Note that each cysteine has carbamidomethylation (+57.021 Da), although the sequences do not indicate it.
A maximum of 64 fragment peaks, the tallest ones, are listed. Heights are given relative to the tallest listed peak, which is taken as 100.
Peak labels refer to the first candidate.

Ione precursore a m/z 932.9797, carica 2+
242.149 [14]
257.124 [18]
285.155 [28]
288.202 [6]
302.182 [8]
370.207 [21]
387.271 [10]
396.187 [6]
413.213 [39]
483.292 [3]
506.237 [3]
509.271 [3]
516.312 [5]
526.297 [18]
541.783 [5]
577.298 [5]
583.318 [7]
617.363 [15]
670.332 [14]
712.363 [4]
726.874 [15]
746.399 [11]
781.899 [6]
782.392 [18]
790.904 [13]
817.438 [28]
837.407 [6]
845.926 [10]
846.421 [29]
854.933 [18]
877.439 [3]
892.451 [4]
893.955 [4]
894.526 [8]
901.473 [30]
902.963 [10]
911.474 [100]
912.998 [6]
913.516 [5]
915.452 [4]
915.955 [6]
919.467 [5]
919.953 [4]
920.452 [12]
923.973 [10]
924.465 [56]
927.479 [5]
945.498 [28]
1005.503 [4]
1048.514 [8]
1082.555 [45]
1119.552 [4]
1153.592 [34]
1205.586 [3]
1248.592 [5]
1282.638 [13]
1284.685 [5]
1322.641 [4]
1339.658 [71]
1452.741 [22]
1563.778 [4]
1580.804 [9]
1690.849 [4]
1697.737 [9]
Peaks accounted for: 288.202 (y(2) +LR) | 387.271 (y(3) +V) | 516.312 (y(4) +E) | 617.363 (y(5) +T) | 746.399 (y(6) +E) | 817.438 (y(7) +A) | 945.498 (y(8) +Q) | 1082.555 (y(9) +H) | 541.783 (y(9)^2+) | 1153.592 (y(10) +A) | 577.298 (y(10)^2+) | 1282.638 (y(11) +E) | 1339.658 (y(12) +G) | 670.332 (y(12)^2+) | 1452.741 (y(13) +L) | 726.874 (y(13)^2+) | 1580.804 (y(14) +Q) | 790.904 (y(14)^2+) | 854.933 (y(15)^2+ +Q) | 285.155 (b(2) +[Carbamyl]-LQ) | 413.213 (b(3) +Q) | 526.297 (b(4) +L) | 583.318 (b(5) +G) | 712.363 (b(6) +E) | 920.452 (b(8) +AH) | 1048.514 (b(9) +Q) | 1119.552 (b(10) +A) | 1248.592 (b(11) +E) | 1690.849 (b(15)) | 845.926 (b(15)^2+) | 927.479 (y(8)-H2O) | 1322.641 (y(12)-NH3) | 1563.778 (y(14)-NH3) | 781.899 (y(14)-H2O^2+) | 782.392 (y(14)-NH3^2+) | 846.421 (y(15)-NH3^2+) | 396.187 (b(3)-NH3) | 509.271 (b(4)-NH3) | 837.407 (b(15)-NH3^2+) | 923.973 (precursor-H2O^2+) | 924.465 (precursor-NH3^2+) | 242.149 (internal QL) | 257.124 (internal QQ) | 370.207 (internal QQL)
Peptide: [Carbamyl]-LQQLGEAHQAETEVLR
ID confidence: 99%
Explained intensity: 76%; Protein match: Nuclear mitotic apparatus protein 1 (NUMA1, Q14980); Residues: 771-786; Order not shown by the fragments: none

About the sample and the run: Organism of origin: Homo sapiens. The study examines how HER2-positive BT-474 breast cancer cells respond to the kinase inhibitor lapatinib and how kinome reprogramming and signalling rewiring arise in an established lapatinib-resistant cell line model. Proteome, kinome and phosphoproteome were profiled by mass spectrometry in three biological replicates. Experimental condition: strain: BT-474; material: cultured breast cancer cells; extract: full proteome, hydrophilic strong anion exchange fractionation; fraction: 13. Enzyme used for proteolysis: trypsin. Fragmentation: HCD.